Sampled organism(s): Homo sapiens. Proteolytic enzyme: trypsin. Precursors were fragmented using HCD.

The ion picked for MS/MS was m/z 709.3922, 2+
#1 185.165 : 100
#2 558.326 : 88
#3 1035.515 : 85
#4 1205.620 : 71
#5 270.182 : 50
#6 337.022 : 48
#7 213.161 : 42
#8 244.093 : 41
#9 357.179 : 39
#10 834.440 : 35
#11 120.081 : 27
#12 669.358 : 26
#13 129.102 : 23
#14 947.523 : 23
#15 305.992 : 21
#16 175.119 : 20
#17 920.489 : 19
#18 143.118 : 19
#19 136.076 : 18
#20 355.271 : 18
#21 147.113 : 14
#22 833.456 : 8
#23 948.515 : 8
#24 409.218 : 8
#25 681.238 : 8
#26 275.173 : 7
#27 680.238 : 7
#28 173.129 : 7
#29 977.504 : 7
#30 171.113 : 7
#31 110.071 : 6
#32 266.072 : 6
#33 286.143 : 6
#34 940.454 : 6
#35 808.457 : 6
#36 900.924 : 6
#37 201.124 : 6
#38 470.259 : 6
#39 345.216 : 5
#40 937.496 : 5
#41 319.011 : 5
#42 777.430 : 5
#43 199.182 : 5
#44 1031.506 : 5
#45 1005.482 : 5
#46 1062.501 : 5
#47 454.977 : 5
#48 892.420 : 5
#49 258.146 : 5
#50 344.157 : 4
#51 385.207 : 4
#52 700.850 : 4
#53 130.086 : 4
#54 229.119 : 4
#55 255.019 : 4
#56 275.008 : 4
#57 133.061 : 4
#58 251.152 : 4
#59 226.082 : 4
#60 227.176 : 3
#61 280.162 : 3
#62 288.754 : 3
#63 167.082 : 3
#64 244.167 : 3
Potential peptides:
* LVGIDSFQPSVQK (prob. 0.99)
Intensity explained: 58%; Bonds covered: 8 of 12; Protein match: Zinc finger protein 518B (ZNF518B, Q9C0D4); Residues: 415-427; Precursor neutral mass: 1416.770 Da; Residues the ladder does not order: L1-V2, F7-Q8, P9-V11
Labelled peaks:
#1 185.165 : 100 "a2"
#2 558.326 : 88 "y5"
#3 1035.515 : 85 "y9"
#4 1205.620 : 71 "y11"
#5 270.182 : 50 "b3"
#6 337.022 : 48 "?"
#7 213.161 : 42 "b2"
#8 244.093 : 41 "?"
#9 357.179 : 39 "?"
#10 834.440 : 35 "?"
#11 120.081 : 27 "immonium F"
#12 669.358 : 26 "y6-NH3"
#13 129.102 : 23 "y1-H2O"
#14 947.523 : 23 "?"
#15 305.992 : 21 "?"
#16 175.119 : 20 "?"
#17 920.489 : 19 "y8"
#18 143.118 : 19 "internal-GI-CO"
#19 136.076 : 18 "?"
#20 355.271 : 18 "?"
#21 147.113 : 14 "y1"
#22 833.456 : 8 "y7"
#23 948.515 : 8 "?"
#24 409.218 : 8 "?"
#25 681.238 : 8 "?"
#26 275.173 : 7 "y2"
#27 680.238 : 7 "?"
#28 173.129 : 7 "?"
#29 977.504 : 7 "?"
#30 171.113 : 7 "internal-GI"
#31 110.071 : 6 "?"
#32 266.072 : 6 "?"
#33 286.143 : 6 "internal-GID"
#34 940.454 : 6 "?"
#35 808.457 : 6 "?"
#36 900.924 : 6 "?"
#37 201.124 : 6 "internal-ID-CO"
#38 470.259 : 6 "?"
#39 345.216 : 5 "?"
#40 937.496 : 5 "?"
#41 319.011 : 5 "?"
#42 777.430 : 5 "?"
#43 199.182 : 5 "?"
#44 1031.506 : 5 "?"
#45 1005.482 : 5 "?"
#46 1062.501 : 5 "?"
#47 454.977 : 5 "?"
#48 892.420 : 5 "?"
#49 258.146 : 5 "y2-NH3"
#50 344.157 : 4 "?"
#51 385.207 : 4 "internal-VGID"
#52 700.850 : 4 "?"
#53 130.086 : 4 "y1-NH3"
#54 229.119 : 4 "internal-ID"
#55 255.019 : 4 "?"
#56 275.008 : 4 "?"
#57 133.061 : 4 "?"
#58 251.152 : 4 "?"
#59 226.082 : 4 "?"
#60 227.176 : 3 "?"
#61 280.162 : 3 "?"
#62 288.754 : 3 "?"
#63 167.082 : 3 "?"
#64 244.167 : 3 "?"